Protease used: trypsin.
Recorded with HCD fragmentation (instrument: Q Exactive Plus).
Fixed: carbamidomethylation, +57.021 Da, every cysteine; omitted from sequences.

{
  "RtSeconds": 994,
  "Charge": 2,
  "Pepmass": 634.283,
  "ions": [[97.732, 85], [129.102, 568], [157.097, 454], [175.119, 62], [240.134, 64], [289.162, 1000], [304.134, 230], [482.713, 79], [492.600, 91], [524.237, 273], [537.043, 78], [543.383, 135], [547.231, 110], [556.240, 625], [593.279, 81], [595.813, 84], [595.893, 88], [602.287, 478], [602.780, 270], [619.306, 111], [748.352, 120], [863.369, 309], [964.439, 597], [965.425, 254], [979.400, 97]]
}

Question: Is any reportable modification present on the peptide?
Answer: Yes, report oxidation on M3.

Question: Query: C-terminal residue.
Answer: Arginine, i.e. R.

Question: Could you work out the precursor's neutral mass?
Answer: The value is 1266.551 Da, the product of (m/z − 1.00728) and 2.

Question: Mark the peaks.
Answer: 129.102 -> a2, 157.097 -> b2, 175.119 -> y1, 240.134 -> b3-CH4SO, 289.162 -> y2, 304.134 -> b3, 482.713 -> y8^2, 524.237 -> y9-CH4SO^2, 547.231 -> b10^2, 556.240 -> y9^2, 602.287 -> y5-NH3, 619.306 -> y5, 748.352 -> y6, 863.369 -> y7, 964.439 -> y8, 979.400 -> b9

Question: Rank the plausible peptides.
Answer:
1. GVM(+15.99)TDESKDNR (99%)

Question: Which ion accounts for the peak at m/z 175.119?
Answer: The ion observed at m/z 175.119 is y1. It represents the last residue (R), charge 1+.

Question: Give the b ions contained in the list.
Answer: b2, b3, b9 and b10.

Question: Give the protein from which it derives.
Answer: Dedicator of cytokinesis protein 2 (DOCK2, Q92608), residues 1190 to 1200.